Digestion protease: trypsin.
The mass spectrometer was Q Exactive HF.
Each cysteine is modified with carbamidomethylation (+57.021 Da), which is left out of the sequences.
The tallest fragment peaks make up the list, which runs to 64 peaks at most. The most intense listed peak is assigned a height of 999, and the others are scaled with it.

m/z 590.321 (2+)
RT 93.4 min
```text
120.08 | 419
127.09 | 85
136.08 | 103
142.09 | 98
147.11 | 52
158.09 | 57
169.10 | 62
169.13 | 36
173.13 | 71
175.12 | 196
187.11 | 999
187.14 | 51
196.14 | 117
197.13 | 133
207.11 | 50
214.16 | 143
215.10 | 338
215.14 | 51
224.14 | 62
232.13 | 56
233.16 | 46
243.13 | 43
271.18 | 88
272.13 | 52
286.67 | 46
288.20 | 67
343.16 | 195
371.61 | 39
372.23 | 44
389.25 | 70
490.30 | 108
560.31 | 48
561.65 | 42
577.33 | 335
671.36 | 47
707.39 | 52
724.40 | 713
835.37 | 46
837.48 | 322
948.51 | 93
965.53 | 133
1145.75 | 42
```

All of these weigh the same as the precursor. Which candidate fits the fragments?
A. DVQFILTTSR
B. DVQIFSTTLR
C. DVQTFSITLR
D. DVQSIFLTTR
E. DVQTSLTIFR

Selected: B, DVQIFSTTLR. Matches among the b and y ions: 6 for A, 10 for B, 7 for C, 6 for D and 5 for E.

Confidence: confident
Fragment annotation: {"120.08": "imm F", "158.09": "y1-NH3", "175.12": "y1", "187.11": "a2", "187.14": "internal TL-CO", "197.13": "internal TL-H2O", "215.10": "b2", "215.14": "internal TL", "271.18": "y2-NH3", "288.20": "y2", "343.16": "b3", "389.25": "y3", "490.30": "y4", "560.31": "y5-NH3", "577.33": "y5", "724.40": "y6", "837.48": "y7", "948.51": "y8-NH3", "965.53": "y8"}